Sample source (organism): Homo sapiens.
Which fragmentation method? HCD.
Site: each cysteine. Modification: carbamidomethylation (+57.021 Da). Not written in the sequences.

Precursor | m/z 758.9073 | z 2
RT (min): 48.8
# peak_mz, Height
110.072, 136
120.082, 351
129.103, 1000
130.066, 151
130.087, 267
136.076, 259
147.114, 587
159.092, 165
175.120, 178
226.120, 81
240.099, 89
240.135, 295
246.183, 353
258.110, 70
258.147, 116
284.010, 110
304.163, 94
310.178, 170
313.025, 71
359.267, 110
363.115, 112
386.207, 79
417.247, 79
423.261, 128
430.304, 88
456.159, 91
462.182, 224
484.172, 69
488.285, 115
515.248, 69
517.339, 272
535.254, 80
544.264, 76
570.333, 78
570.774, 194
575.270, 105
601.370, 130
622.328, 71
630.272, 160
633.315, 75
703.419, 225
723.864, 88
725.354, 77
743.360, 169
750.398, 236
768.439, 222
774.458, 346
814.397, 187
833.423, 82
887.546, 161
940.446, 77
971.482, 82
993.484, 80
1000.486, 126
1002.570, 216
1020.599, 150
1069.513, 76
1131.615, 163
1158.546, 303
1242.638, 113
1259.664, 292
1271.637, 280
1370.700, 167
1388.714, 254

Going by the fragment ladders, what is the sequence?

Precursor at m/z 758.9073 and 2+, hence neutral mass 1515.800 Da.

y fragments, read from the C-terminus, starting with one water and one proton (19.018):
y1 147.114: +128.096 = K
y2 246.183: +99.069 = V
y3 359.267: +113.084 = L/I
y4 430.304: +71.037 = A
y5 517.339: +87.035 = S
y6 703.419: +186.080 = W
y7 774.458: +71.039 = A
y8 887.546: +113.088 = L/I
y9 1002.570: +115.024 = D
y10 1131.615: +129.045 = E
y11 1259.664: +128.049 = Q
y12 1388.714: +129.050 = E
Subtract the last y ion from the whole peptide (MH+): 128.09 = K

From the N-terminus, the b series, with one proton (1.007) as its origin:
b2 258.147: +257.140 = a gap, perhaps E + K, or R + T
b3 386.207: +128.060 = Q
b4 515.248: +129.041 = E
b5 630.272: +115.024 = D
b6 743.360: +113.088 = L/I
b7 814.397: +71.037 = A
b8 1000.486: +186.089 = W
b10 1158.546: +158.060 = a gap, perhaps A + S, or G + T
b11 1271.637: +113.091 = L/I
b12 1370.700: +99.063 = V
Whole peptide (MH+, less water) minus the last b ion: 128.10 = K

The peptide KEQEDIAWSALVK is the match, with a theoretical mass of 1515.793 Da. The ladders do not distinguish L from I.

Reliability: confident
Peak assignments: y1-H2O = 129.103 | y1-NH3 = 130.087 | y1 = 147.114 | W immonium = 159.092 | int(EQ-H2O) = 240.099 | b2-H2O = 240.135 | y2 = 246.183 | int(EQ) = 258.110 | b2 = 258.147 | y3 = 359.267 | b3 = 386.207 | y4 = 430.304 | b4 = 515.248 | y5 = 517.339 | b9-H2O^2 = 535.254 | b9^2 = 544.264 | b10-H2O^2 = 570.774 | b5 = 630.272 | y6 = 703.419 | b6-H2O = 725.354 | b6 = 743.360 | precursor-NH3^2 = 750.398 | y7 = 774.458 | b7 = 814.397 | y8 = 887.546 | b8 = 1000.486 | y9 = 1002.570 | b9-H2O = 1069.513 | y10 = 1131.615 | b10 = 1158.546 | y11-NH3 = 1242.638 | y11 = 1259.664 | b11 = 1271.637 | b12 = 1370.700 | y12 = 1388.714